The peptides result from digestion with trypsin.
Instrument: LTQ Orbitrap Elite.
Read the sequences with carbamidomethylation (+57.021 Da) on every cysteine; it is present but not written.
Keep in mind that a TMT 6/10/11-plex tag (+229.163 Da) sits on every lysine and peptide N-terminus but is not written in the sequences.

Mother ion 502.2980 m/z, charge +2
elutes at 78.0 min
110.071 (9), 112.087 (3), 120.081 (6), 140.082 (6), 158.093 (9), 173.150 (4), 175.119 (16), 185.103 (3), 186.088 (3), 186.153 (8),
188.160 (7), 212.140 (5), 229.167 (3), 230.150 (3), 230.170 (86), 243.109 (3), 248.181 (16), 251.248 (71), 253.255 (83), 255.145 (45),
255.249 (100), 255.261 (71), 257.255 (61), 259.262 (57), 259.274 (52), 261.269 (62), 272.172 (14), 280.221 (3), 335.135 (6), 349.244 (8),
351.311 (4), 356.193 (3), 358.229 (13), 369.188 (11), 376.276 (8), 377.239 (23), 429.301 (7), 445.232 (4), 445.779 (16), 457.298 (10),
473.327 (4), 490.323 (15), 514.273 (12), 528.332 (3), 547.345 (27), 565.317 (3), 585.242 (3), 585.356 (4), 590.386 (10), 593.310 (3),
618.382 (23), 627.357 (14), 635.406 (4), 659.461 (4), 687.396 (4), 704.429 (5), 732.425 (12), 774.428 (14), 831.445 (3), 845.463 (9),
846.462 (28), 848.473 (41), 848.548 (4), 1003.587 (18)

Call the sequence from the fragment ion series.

The precursor ion at m/z 502.2980 carries charge 2+, so its neutral mass is 1002.581 Da.

y series, read from the C-terminus, starting from water plus a proton (19.018):
y1 175.119: +156.101 = R
y2 272.172: +97.053 = P
y? 514.273: +242.101 = a gap (could be N + Q, in either order)
y? 627.357: +113.084 = L/I
The whole peptide (MH+) lies 376.23 above the last y ion, matching F with the terminal +229.16

From the N-terminus, the b series, with one proton (1.007) as its origin:
b1 377.239: +376.232 = F with the terminal +229.16
b2 490.323: +113.084 = L/I
b3 547.345: +57.022 = G
b4 618.382: +71.037 = A
b5 732.425: +114.043 = N
The gap from the last b ion to the whole peptide (MH+, less water) is 253.15, which corresponds to a gap (could be P + R, in either order)

The match is FIGANPR (calculated mass 1002.581 Da). The masses do not tell L from I, so that choice is not read from the ladders.

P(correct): 0.99
Labelled peaks: immonium R-NH3 = 112.087, immonium F = 120.081, y1-NH3 = 158.093, y1 = 175.119, tag ion = 230.170, y2-NH3 = 255.145, y2 = 272.172, a1 = 349.244, y3-NH3 = 369.188, b1 = 377.239, b2 = 490.323, y5 = 514.273, b3 = 547.345, a4 = 590.386, b4 = 618.382, y6 = 627.357, a5 = 704.429, b5 = 732.425, prec = 1003.587